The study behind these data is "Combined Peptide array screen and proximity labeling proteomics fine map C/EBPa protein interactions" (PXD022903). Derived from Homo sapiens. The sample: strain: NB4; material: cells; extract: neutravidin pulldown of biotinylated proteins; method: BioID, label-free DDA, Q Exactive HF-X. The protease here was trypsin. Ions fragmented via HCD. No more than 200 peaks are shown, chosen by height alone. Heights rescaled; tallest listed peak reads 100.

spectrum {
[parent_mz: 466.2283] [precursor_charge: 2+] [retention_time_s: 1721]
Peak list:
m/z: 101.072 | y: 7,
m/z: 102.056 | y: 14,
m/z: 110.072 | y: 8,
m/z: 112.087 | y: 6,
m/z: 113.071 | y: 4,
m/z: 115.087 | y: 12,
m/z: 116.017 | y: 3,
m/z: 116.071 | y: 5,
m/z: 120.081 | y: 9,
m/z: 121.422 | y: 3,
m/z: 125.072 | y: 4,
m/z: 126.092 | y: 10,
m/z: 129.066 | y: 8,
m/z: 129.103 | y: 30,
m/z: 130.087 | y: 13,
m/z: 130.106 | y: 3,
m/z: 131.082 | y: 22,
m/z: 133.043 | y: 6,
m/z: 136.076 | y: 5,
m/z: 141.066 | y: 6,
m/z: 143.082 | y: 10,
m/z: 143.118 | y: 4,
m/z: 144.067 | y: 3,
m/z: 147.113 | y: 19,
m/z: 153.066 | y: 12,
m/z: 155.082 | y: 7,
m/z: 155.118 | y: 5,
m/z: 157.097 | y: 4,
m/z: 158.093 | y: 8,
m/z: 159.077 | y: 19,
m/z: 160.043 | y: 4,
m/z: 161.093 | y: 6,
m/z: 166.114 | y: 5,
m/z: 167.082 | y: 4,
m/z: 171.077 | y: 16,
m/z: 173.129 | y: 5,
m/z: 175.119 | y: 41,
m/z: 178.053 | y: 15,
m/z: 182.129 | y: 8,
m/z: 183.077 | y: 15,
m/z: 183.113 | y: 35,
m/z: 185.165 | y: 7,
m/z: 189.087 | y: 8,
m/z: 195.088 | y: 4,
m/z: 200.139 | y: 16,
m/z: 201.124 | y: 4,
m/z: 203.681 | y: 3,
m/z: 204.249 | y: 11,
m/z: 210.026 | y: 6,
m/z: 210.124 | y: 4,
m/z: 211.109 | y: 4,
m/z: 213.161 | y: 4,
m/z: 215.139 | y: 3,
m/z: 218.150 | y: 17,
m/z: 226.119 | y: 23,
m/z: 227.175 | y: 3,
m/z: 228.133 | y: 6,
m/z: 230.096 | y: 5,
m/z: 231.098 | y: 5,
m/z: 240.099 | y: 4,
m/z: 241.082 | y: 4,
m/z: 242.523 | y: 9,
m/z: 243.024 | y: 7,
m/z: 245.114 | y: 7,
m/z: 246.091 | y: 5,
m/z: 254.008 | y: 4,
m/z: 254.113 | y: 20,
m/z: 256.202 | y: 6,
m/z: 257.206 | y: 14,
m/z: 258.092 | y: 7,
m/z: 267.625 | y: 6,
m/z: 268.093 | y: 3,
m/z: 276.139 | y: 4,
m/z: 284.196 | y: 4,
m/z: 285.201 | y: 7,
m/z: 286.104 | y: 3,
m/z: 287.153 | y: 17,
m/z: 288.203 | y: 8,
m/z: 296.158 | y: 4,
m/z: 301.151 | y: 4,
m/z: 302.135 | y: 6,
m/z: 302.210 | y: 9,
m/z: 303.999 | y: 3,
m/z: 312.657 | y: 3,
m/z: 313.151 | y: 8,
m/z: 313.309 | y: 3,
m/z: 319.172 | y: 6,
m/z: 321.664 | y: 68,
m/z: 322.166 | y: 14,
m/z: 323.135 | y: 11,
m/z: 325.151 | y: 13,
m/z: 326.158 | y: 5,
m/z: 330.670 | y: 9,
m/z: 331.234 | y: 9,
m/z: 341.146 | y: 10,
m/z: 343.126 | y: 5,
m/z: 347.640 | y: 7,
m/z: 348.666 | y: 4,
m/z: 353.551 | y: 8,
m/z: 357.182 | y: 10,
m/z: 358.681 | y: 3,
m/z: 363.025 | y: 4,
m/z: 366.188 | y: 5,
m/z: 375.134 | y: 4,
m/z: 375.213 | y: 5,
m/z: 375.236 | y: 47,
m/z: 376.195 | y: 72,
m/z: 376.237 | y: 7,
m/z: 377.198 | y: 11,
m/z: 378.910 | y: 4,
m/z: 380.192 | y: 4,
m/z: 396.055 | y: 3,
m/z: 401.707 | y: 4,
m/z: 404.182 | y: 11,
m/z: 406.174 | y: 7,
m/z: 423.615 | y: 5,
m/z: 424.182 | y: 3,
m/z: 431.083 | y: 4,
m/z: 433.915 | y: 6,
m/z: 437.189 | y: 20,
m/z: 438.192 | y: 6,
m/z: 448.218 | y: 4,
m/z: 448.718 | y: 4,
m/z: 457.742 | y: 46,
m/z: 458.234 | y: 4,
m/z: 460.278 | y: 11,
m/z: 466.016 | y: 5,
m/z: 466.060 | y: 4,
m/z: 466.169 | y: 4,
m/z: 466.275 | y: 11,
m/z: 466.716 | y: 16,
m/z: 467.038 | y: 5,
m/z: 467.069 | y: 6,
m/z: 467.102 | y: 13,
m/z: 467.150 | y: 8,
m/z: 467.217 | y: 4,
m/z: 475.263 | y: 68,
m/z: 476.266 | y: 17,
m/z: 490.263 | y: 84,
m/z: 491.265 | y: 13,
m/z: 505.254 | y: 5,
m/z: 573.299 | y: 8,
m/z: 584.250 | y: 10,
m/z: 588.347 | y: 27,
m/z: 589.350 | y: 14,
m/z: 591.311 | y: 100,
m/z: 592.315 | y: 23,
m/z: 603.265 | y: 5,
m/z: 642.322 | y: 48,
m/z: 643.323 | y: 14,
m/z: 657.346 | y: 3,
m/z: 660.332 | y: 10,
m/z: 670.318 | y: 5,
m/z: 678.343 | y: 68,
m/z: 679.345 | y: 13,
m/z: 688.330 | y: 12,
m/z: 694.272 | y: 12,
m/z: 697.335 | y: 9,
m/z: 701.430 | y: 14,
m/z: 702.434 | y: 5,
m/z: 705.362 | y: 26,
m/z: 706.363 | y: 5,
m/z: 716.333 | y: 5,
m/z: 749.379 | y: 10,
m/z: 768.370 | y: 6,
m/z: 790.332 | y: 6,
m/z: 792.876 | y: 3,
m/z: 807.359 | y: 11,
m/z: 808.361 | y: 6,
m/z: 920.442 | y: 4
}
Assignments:
mz,ion
101.072,imm. Q
112.087,imm. R-NH3
155.082,a2
158.093,y1-NH3
175.119,y1
183.077,b2
226.119,a3
254.113,b3
287.153,y5-H2O^2
288.203,y2
296.158,y5^2
313.151,a4
323.135,b4-H2O
330.670,y6-H2O^2
341.146,b4
366.188,y7-H2O^2
375.236,y3
376.237,y3 iso1
401.707,y8-H2O^2
424.182,b5-H2O
490.263,y4
491.265,y4 iso1
573.299,y5-H2O
591.311,y5
592.315,y5 iso1
660.332,y6-H2O
678.343,y6
679.345,y6 iso1
749.379,y7
Best candidate: (pyro)-QAASTDSLR, very strong, 99%
Modified residues: cyclisation to pyroglutamate on the N-terminus
Molecular formula: C37H62N12O16
Monoisotopic mass: 930.4407 Da
Precursor mass error: +1.5 ppm
Matched intensity: 30%
Bond coverage: 7 of 8
From protein: Dachshund homolog 1 (DACH1, Q9UI36)
Organism: Homo sapiens
Observed mass: 930.442 Da